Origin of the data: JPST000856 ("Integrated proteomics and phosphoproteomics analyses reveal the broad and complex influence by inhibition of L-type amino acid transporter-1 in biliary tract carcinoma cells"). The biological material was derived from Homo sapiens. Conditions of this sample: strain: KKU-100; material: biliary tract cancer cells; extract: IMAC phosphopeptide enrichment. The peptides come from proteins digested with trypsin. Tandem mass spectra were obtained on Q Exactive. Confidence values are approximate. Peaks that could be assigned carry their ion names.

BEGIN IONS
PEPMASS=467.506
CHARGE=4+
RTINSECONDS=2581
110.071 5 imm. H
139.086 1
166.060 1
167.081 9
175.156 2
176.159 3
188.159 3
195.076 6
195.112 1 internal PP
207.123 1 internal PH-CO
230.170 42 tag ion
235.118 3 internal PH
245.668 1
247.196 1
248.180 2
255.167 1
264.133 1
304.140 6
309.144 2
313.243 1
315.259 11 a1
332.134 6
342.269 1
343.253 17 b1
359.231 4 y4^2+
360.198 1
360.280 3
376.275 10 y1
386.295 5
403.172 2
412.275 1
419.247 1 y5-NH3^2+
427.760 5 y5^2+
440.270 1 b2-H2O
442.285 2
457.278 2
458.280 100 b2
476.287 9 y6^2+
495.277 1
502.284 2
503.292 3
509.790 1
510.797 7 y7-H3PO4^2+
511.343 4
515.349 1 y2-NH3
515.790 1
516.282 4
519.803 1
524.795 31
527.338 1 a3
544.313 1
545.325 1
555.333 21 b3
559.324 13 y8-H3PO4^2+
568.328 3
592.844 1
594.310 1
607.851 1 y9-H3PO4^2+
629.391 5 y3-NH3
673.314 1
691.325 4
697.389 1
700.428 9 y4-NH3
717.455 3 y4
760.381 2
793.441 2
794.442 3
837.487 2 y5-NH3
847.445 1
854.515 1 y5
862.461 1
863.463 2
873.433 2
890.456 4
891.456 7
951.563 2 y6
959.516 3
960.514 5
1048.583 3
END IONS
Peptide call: (+229.16)-LDPPPS(+79.97)PHANRK(+229.16)
How sure: confident, 99%
PTMs: a TMT 6/10/11-plex tag on the N-terminus, phosphorylation on S6 and a TMT 6/10/11-plex tag on K12 | Chemical formula: C74[13C]8H134N21[15N]2O24P | Calculated monoisotopic mass: 1865.9919 Da | Matched intensity: 63% | Bonds covered: 7 of 11 | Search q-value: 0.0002 | Protein: Arf-GAP with GTPase, ANK repeat and PH domain-containing protein 1 (AGAP1, Q9UPQ3) | Protein positions: 516-527 | Protein's organism: Homo sapiens | Observed mass: 1865.995 Da